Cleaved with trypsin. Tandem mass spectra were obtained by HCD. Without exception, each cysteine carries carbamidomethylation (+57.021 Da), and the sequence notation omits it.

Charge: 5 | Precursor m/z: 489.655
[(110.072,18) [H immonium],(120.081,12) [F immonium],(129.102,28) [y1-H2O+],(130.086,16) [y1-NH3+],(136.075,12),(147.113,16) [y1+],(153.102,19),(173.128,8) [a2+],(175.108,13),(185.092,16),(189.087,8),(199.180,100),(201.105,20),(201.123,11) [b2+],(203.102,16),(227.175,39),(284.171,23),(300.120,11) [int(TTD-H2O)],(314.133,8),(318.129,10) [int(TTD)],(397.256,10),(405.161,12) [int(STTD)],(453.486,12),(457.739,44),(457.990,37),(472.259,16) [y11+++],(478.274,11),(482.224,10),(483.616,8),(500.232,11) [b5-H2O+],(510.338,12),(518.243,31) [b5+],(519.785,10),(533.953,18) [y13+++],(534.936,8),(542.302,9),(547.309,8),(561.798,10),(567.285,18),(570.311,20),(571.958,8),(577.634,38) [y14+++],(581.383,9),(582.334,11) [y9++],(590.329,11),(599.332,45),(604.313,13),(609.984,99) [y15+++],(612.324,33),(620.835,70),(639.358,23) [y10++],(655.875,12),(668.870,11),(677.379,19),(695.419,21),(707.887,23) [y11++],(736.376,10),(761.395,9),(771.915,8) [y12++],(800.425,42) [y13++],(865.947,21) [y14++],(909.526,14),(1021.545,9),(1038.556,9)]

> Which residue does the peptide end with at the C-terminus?
Lysine [K].

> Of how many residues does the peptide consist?
Residue count: 21.

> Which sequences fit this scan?
ISTTDVPMGQHNFQNRTLRTK - 99%